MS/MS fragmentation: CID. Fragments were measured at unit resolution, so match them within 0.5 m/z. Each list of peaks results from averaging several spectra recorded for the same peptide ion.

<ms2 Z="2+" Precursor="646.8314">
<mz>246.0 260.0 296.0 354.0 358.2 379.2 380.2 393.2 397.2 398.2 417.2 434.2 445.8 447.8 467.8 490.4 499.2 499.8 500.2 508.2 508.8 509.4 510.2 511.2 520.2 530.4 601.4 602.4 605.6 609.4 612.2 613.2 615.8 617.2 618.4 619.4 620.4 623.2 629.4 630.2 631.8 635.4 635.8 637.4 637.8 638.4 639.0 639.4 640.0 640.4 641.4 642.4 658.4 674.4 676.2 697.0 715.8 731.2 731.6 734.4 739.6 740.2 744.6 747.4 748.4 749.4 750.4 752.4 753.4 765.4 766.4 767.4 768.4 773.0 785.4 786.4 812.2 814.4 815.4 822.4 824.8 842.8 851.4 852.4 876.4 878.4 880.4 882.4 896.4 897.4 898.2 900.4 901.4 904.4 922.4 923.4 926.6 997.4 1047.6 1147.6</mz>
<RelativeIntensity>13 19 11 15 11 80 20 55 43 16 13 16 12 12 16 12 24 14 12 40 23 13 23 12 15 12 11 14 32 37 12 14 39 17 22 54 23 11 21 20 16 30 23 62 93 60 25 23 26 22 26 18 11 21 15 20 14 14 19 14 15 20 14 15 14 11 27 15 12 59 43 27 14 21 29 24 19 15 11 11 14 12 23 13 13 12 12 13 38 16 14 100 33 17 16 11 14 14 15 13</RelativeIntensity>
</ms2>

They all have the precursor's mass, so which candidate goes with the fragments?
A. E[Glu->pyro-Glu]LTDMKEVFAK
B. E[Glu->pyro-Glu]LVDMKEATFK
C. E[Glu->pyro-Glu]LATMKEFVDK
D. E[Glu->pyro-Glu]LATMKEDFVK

It's D: E[Glu->pyro-Glu]LATMKEDFVK.

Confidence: 0.99
Fragment assignments: 393.2 [y3], 508.2 [y4], 637.4 [y5], 765.4 [y6], 896.4 [y7], 997.4 [y8], 397.2 [b4], 785.4 [b7], 900.4 [b8], 747.4 [y6-H2O], 878.4 [y7-H2O], 379.2 [b4-H2O], 510.2 [b5-H2O], 882.4 [b8-H2O], 637.8 [precursor-H2O(2+)], 380.2 [b4-H2O 13C], 398.2 [b4 13C], 897.4 [y7 13C], 901.4 [b8 13C]